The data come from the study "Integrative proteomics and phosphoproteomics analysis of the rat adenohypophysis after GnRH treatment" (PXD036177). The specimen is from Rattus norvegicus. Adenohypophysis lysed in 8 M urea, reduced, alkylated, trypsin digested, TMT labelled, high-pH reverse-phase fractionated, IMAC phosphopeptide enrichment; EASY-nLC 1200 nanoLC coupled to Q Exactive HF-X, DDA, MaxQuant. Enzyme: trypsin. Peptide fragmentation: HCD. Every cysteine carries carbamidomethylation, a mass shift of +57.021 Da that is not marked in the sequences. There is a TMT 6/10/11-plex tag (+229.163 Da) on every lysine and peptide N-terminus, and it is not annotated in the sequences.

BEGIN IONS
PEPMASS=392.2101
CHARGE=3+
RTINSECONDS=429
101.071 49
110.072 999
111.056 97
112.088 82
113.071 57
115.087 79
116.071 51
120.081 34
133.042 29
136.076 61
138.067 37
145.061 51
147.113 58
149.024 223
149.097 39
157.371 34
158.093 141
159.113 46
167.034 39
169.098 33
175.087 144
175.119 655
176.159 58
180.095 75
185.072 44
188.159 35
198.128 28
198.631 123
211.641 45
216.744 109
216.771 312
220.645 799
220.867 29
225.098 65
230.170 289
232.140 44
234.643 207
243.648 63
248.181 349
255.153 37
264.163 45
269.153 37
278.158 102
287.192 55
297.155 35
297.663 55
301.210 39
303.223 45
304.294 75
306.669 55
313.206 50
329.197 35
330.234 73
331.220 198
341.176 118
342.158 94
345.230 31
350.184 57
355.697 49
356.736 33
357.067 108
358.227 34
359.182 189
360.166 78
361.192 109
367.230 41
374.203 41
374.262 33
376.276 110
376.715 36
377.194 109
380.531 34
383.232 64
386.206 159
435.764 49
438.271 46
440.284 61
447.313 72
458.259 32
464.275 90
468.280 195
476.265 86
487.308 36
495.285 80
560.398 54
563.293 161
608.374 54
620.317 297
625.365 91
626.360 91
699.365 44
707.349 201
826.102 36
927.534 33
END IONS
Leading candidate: THSGSVW[Oxidation]R
Certainty: likely, 75%
Fragment ions: 175.119 = y1+, 377.194 = y2+, 476.265 = y3+, 563.293 = y4+, 620.317 = y5+, 707.349 = y6+, 331.220 = b1+, 468.280 = b2+, 234.643 = b2++, 278.158 = b3++, 306.669 = b4++, 699.365 = b5+, 350.184 = b5++, 158.093 = y1-NH3+, 359.182 = y2-H2O+, 360.166 = y2-NH3+, 269.153 = b3-H2O++, 297.663 = b4-H2O++, 341.176 = b5-H2O++, 303.223 = a1+, 440.284 = a2+, 386.206 = p-H2O+++, 145.061 = int(SG), 225.098 = int(HS), 110.072 = imm. H, 112.088 = imm. R-NH3, 230.170 = tag ion